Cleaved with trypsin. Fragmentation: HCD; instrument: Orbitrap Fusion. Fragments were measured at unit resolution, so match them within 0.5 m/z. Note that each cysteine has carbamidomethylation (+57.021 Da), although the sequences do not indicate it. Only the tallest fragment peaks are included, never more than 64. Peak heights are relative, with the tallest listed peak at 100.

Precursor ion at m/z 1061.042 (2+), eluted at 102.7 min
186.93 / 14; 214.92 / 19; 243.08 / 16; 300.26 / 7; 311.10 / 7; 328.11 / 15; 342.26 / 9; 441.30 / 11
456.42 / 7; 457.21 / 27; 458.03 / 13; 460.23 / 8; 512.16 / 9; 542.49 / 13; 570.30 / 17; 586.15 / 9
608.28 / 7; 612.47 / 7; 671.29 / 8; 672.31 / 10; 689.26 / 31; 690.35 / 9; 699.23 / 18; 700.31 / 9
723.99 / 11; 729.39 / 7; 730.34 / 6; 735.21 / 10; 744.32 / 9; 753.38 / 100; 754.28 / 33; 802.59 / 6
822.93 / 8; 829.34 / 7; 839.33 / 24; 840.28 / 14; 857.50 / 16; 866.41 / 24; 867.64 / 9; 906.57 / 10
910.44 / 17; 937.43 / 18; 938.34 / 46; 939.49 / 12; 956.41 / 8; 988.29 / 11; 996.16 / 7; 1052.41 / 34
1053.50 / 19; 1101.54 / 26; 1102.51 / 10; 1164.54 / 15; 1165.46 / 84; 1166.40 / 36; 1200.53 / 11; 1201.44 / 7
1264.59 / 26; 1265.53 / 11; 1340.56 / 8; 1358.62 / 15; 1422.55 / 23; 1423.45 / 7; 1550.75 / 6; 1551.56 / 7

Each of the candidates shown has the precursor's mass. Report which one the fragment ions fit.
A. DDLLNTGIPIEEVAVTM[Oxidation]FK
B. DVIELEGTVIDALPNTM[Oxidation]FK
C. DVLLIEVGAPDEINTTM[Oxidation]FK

B (DVIELEGTVIDALPNTM[Oxidation]FK).

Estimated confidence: almost certain
Peak annotations:
* 441.30 = y3
* 753.38 = y6
* 866.41 = y7
* 937.43 = y8
* 1052.41 = y9
* 1165.46 = y10
* 1264.59 = y11
* 1422.55 = y13
* 214.92 = b2
* 328.11 = b3
* 457.21 = b4
* 570.30 = b5
* 699.23 = b6
* 857.50 = b8
* 956.41 = b9
* 735.21 = y6-H2O
* 311.10 = b3-NH3
* 839.33 = b8-H2O
* 938.34 = b9-H2O
* 186.93 = a2
* 300.26 = a3
* 671.29 = a6
* 829.34 = a8
* 1340.56 = a13
* 700.31 = b6 isotope
* 754.28 = y6 isotope
* 840.28 = b8-H2O isotope
* 939.49 = b9-H2O isotope
* 1053.50 = y9 isotope
* 1166.40 = y10 isotope
* 1265.53 = y11 isotope
* 1423.45 = y13 isotope